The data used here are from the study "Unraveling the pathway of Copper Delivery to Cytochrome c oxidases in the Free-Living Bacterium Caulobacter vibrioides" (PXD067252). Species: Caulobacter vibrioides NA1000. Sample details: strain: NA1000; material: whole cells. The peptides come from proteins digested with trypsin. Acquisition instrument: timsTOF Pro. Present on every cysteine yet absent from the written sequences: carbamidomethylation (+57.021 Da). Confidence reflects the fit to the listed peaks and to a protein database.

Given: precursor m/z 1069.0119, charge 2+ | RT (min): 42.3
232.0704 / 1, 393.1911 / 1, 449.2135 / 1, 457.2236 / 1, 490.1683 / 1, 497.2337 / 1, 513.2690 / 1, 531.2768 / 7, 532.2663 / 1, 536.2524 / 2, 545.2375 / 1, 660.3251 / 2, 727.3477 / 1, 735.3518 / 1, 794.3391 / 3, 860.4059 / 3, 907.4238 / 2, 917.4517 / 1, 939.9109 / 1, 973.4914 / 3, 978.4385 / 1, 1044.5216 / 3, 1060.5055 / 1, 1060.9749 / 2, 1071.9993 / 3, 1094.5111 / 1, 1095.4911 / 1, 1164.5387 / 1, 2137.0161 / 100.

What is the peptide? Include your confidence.
1. STDKVEEALAWIEESCAAK - almost certain, 99%

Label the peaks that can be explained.
y4 449.2135; y5 536.2524; y7 794.3391; y8 907.4238; y10 1164.5387; y16 2+ 917.4517; b5 531.2768; b6 660.3251; b8 860.4059; b9 973.4914; b10 1044.5216; b5-H2O 513.2690; p-NH3 2+ 1060.5055; p 2137.0161

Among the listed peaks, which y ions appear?
y4, y5, y7, y8, y10 and y16.

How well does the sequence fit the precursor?
A theoretical m/z of 1069.0095 puts the error at +2.2 ppm.

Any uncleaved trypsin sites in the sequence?
Cleavage was missed after K4, for a total of 1.